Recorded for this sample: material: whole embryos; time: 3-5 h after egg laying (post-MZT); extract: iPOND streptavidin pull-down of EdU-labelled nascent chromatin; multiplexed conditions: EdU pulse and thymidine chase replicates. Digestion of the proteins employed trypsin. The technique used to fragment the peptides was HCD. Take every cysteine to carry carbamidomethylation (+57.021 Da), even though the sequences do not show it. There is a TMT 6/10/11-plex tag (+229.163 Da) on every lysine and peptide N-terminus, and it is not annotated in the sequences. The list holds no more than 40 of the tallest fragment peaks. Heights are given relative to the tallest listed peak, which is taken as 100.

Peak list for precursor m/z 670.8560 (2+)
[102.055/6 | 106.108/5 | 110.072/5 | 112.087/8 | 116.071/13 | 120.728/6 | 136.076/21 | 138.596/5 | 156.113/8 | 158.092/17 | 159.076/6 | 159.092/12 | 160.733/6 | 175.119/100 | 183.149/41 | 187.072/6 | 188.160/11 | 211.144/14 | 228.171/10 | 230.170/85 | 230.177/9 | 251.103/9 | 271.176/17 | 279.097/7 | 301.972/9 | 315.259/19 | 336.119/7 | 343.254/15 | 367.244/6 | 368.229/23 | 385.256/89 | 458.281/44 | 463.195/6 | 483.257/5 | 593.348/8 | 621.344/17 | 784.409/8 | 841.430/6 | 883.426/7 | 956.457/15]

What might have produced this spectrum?
  IDYYGDPLR (99%)

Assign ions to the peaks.
y1 = 175.12 | y3 = 385.26 | y7 = 883.43 | b1 = 343.25 | b2 = 458.28 | b3 = 621.34 | b4 = 784.41 | b5 = 841.43 | b6 = 956.46 | y1-NH3 = 158.09 | y2-NH3 = 271.18 | y3-H2O = 367.24 | y3-NH3 = 368.23 | y4-NH3 = 483.26 | a1 = 315.26 | a3 = 593.35 | int(PL-CO) = 183.15 | int(PL) = 211.14 | int(DY-CO) = 251.10 | int(DY) = 279.10 | int(YGD) = 336.12 | Imm-R-NH3 = 112.09 | Imm-Y = 136.08 | whole tag = 230.17